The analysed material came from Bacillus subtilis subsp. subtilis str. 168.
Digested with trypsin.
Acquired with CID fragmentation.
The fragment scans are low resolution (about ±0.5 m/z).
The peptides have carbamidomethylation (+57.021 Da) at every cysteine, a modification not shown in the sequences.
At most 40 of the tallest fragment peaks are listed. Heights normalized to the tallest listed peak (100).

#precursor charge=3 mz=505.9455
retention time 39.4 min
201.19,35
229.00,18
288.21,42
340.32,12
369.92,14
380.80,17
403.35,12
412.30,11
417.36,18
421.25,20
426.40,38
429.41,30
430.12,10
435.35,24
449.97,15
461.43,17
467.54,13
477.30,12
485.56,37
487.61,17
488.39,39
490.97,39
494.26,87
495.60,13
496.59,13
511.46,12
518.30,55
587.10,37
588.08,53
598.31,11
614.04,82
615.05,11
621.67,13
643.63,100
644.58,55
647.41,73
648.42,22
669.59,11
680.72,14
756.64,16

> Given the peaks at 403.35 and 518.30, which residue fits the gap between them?
Gap 114.95: aspartate (D), residue mass 115.03.

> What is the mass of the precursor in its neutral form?
Mass (neutral) 1514.815 Da, computed as (m/z − 1.00728) × 3.

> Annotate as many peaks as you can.
369.92 b8-H2O²⁺ | 380.80 y6²⁺ | 403.35 y3 | 435.35 b9²⁺ | 511.46 b5 | 518.30 y4 | 614.04 b12²⁺ | 647.41 y5 | 648.42 y5 iso1 | 669.59 b7 | 680.72 y12²⁺ | 756.64 b8

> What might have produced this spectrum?
GVKILGTSLEDLDR (0.99)

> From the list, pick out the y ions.
y3, y4, y5, y6 and y12.

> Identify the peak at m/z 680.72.
At m/z 680.72 the ion is y12²⁺, which denotes the last 12 residues (KILGTSLEDLDR), charge 2+.